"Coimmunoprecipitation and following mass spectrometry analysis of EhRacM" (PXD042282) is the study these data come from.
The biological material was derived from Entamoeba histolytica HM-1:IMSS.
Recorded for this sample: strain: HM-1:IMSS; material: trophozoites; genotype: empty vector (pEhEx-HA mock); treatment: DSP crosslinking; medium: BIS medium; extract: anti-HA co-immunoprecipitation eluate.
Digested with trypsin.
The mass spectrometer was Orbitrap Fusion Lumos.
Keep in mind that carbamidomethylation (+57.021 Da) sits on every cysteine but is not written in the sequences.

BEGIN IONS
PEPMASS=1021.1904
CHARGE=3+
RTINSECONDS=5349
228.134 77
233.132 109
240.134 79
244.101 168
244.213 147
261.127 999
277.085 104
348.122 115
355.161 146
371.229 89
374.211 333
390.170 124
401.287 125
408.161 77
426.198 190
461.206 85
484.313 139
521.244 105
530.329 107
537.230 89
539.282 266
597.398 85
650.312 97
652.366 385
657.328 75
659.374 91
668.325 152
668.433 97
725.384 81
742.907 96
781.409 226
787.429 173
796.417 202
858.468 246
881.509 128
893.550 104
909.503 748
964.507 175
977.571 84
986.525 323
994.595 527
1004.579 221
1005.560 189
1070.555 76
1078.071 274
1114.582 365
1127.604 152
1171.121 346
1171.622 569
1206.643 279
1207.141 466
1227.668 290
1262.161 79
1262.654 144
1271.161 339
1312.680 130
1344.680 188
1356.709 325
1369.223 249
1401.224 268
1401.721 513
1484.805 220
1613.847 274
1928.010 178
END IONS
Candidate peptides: {"IM(+15.99)LM(+15.99)EASVNISNIEKELQQAQEELLR": "99%"}
PTMs: oxidation on M2 and oxidation on M4; Chemical formula: C129H221N35O46S2; Monoisotopic mass: 3060.5471 Da; Precursor error: +0.7 ppm; Intensity explained: 67%; Bonds covered: 19 of 25; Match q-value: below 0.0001; Species: Entamoeba histolytica; Residues whose order the peaks leave open: I1-M2, N9-I10, S11-I13, L24-R26
What each peak is: int NI 228.134, a2 233.132, b2 261.127, int M(+15.99)E 277.085, int M(+15.99)EA 348.122, int IEK 371.229, b3 374.211, int LM(+15.99)E 390.170, y3 401.287, int M(+15.99)LM(+15.99) 408.161, int LM(+15.99)EA 461.206, b4 521.244, y4 530.329, b6-CH4SO 657.328, y5 659.374, y12(2+) 742.907, y6 787.429, y7 858.468, y16(2+) 964.507, y8 986.525, b10-CH4SO 1070.555, y18(2+) 1078.071, y9 1114.582, y19(2+) 1127.604, y20(2+) 1171.121, y20(2+) M+1 1171.622, y21(2+) 1206.643, y21(2+) M+1 1207.141, y10 1227.668, y22-H2O(2+) 1262.161, y22-NH3(2+) 1262.654, y22(2+) 1271.161, y23-CH4SO(2+) 1312.680, y23(2+) 1344.680, y11 1356.709, y24-CH4SO(2+) 1369.223, y24(2+) 1401.224, y24(2+) M+1 1401.721, y12 1484.805, y13 1613.847, y16 1928.010